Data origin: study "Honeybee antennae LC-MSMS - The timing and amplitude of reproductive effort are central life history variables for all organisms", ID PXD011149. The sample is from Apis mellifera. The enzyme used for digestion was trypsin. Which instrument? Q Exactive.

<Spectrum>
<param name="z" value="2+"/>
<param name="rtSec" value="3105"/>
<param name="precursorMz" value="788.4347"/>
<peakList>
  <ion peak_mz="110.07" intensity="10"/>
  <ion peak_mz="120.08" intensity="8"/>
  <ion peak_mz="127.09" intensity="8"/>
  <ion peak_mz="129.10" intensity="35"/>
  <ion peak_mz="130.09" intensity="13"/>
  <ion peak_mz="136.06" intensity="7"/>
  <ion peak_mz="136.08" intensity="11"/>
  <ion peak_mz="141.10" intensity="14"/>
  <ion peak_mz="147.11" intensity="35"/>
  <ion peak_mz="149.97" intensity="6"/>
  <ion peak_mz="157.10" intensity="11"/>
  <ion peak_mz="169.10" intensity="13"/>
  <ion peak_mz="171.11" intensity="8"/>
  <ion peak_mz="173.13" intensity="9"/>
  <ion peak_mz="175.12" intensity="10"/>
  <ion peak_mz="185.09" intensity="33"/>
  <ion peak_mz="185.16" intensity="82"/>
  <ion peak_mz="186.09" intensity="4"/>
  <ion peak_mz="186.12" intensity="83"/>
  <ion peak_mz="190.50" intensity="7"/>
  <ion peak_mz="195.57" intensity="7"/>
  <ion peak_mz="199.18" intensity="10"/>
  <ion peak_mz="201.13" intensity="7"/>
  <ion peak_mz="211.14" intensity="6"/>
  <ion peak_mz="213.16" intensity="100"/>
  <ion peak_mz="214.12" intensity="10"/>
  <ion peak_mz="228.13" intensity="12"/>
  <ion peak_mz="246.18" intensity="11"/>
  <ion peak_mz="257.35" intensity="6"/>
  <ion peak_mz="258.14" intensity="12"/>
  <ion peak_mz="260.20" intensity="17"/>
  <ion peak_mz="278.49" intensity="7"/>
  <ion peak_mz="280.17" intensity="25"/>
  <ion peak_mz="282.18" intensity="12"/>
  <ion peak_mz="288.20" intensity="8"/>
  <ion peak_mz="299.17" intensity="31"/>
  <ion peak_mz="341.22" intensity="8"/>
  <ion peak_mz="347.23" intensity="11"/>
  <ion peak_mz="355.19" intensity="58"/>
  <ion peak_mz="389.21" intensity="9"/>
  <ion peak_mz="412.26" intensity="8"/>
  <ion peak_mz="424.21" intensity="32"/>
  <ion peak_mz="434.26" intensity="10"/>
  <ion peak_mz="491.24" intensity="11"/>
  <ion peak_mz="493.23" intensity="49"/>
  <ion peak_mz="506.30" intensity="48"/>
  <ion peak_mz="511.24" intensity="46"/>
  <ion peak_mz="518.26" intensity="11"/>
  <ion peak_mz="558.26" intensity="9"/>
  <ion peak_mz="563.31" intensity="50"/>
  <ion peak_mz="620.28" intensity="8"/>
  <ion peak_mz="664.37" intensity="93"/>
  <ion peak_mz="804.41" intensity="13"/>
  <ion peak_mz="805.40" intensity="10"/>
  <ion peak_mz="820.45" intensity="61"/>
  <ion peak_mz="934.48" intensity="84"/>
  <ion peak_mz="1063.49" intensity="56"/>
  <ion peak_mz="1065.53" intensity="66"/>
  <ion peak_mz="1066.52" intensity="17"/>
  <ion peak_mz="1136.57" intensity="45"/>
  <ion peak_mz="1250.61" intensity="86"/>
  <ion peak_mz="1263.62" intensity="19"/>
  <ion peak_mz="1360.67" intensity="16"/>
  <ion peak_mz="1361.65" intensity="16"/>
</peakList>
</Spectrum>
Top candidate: VLINAMNGVTGPYVK
P(correct): 99%
Modified residues: none; Molecular formula: C71H118N18O20S; Monoisotopic mass: 1574.8490 Da; Explained intensity: 55%; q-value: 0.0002; Protein match: phosphoglucomutase (alpha-D-glucose-1,6-bisphosphate-dependent) (411897, A0A7M7TF99); Residues: 222-236; Taxon: Apis mellifera; Order not fixed by the main ion series: V1-L2, G8-V9, P12-Y13
Ion assignments: y1-18 at 129.10, y1-17 at 130.09, imm Y at 136.08, y1 at 147.11, int GV at 157.10, a2 at 185.16, b2 at 213.16, int IN at 228.13, y2 at 246.18, int GVT at 258.14, int INA at 299.17, int LIN at 341.22, y4 at 506.30, y5 at 563.31, y6 at 664.37, y8 at 820.45, y9 at 934.48, y10 at 1065.53, y11 at 1136.57, y12 at 1250.61